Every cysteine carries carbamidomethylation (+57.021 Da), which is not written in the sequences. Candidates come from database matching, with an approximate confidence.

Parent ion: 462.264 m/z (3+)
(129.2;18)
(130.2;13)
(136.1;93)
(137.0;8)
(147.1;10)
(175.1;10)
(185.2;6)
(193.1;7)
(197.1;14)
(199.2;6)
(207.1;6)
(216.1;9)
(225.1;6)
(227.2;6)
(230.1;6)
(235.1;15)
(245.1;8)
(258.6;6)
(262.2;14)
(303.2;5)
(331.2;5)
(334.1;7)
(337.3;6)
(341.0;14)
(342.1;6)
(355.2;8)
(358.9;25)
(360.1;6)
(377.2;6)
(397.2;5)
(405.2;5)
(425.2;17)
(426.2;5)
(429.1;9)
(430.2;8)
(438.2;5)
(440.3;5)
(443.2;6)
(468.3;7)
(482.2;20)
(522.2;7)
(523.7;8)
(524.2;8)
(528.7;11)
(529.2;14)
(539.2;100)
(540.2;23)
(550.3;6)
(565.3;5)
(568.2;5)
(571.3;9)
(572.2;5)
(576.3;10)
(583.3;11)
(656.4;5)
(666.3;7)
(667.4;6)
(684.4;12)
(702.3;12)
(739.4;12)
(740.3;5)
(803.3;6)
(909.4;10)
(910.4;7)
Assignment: KIPHGLYICGVK (very high)
PTMs: only the fixed ones
Intensity explained: 23%
Backbone bonds with an ion: 6 of 11
Source protein: Flavin reductase-like, FMN-binding (Tery_1919, Q114A0)
Position in protein: 13-24
Order not fixed by the main ion series: K1-P3, G5-L6, I8-C9, G10-V11
Matched peaks: y1 = 147.1; y3 = 303.2; y5 = 576.3; y6 = 739.4; y8 = 909.4; y9^2 = 523.7; b7^2 = 405.2; b2-NH3 = 225.1; imm(Y) = 136.1; y6 M+1 = 740.3; y8 M+1 = 910.4

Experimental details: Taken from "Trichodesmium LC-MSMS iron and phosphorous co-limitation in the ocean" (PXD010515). The sample originates from Trichodesmium erythraeum IMS101. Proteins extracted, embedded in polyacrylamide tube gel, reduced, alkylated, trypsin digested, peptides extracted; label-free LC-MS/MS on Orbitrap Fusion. Recorded for this sample: strain: IMS101. Enzymatic digestion was performed using trypsin. Run on Orbitrap Fusion. The fragment scans are low resolution (about ±0.5 m/z).